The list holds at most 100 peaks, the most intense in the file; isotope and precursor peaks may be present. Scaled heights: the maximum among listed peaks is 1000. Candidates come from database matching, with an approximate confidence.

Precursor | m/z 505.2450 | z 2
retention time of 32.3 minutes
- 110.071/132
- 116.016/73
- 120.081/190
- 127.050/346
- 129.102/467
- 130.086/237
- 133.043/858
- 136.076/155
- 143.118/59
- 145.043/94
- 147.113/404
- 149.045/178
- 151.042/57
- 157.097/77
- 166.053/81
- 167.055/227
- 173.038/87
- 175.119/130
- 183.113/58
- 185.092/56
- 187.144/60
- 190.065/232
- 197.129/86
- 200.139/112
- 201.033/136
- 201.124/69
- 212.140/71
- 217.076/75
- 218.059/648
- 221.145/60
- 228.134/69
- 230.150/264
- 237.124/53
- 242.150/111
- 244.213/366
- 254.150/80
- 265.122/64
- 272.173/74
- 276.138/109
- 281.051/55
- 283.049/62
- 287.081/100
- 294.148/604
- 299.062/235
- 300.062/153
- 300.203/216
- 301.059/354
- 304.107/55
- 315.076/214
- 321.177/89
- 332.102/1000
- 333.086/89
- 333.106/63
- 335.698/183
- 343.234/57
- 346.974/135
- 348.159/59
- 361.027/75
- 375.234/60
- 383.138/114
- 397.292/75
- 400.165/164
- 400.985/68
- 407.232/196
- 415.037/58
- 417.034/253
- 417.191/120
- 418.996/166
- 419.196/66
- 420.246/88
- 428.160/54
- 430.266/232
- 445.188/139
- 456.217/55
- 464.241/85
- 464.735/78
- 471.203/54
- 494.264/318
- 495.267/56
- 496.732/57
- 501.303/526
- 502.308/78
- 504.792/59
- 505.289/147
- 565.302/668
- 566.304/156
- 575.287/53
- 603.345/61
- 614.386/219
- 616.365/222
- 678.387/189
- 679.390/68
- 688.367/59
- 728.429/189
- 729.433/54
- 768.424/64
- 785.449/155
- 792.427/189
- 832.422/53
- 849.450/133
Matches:
1. C[Carbamidomethyl]GNIASIM[Oxidation]K, 99%
PTMs: carbamidomethylation on C1 and oxidation on M8
Chemical formula: C40H72N12O14S2
Explained intensity: 56%
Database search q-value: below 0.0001
Observed mass: 1008.475 Da
Peak labels: y1 = 147.113; y2 = 294.148; y3 = 407.232; y4 = 494.264; y5 = 565.302; y6 = 678.387; y7 = 792.427; y8 = 849.450; b2 = 218.059; b3 = 332.102; b4 = 445.188; y1-H2O = 129.102; y1-NH3 = 130.086; y2-CH4SO = 230.150; y2-H2O = 276.138; y3-CH4SO = 343.234; y4-CH4SO = 430.266; y5-CH4SO = 501.303; y6-CH4SO = 614.386; y7-CH4SO = 728.429; y8-CH4SO = 785.449; y8-NH3 = 832.422; b3-NH3 = 315.076; b4-NH3 = 428.160; a1 = 133.043; a2 = 190.065; a3 = 304.107; a4 = 417.191; precursor-NH3(2+) = 496.732; SIM[Oxidation] internal = 348.159; ASIM[Oxidation] internal = 419.196; b3 isotope = 333.106; y4 isotope = 495.267; y5-CH4SO isotope = 502.308; y5 isotope = 566.304; y6 isotope = 679.390; y7-CH4SO isotope = 729.433

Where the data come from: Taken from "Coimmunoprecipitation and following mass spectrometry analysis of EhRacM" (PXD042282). Origin (species): Entamoeba histolytica HM-1:IMSS. DSP crosslinking, anti-HA agarose immunoprecipitation, HA-peptide elution; SP3 cleanup, reduction/alkylation, on-bead trypsin digestion; nanoLC C18 reverse-phase, Orbitrap Fusion Lumos DDA with HCD; Mascot/Scaffold search. Recorded for this sample: strain: HM-1:IMSS; material: trophozoites; genotype: empty vector (pEhEx-HA mock); treatment: DSP crosslinking; medium: BIS medium; extract: anti-HA co-immunoprecipitation eluate. Proteins were proteolysed with trypsin. Spectra from Orbitrap Fusion Lumos.